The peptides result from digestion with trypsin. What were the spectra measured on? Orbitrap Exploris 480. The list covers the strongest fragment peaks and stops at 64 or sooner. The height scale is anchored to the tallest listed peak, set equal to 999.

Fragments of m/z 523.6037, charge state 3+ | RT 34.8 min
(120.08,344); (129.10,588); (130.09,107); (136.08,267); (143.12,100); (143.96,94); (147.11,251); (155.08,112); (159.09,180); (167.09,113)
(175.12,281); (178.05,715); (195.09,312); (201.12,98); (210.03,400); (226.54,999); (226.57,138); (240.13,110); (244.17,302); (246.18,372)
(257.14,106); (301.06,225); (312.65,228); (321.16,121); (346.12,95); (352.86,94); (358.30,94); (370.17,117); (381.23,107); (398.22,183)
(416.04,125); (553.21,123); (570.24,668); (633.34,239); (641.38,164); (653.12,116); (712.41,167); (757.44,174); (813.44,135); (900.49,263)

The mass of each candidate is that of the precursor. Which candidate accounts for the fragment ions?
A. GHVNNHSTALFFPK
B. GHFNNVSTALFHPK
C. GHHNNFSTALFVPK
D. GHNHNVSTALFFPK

It is B, GHFNNVSTALFHPK. In terms of matched b and y ions, the counts are 3 for A, 8 for B, 3 for C and 3 for D.

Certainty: 0.99
Interpreted peaks: imm(F) at 120.08, y1-H2O+ at 129.10, y1-NH3+ at 130.09, y1+ at 147.11, a2+ at 167.09, b2+ at 195.09, y2+ at 244.17, y3+ at 381.23, internal-LFH at 398.22, b5-NH3+ at 553.21, b5+ at 570.24, y5+ at 641.38, y6+ at 712.41, y8+ at 900.49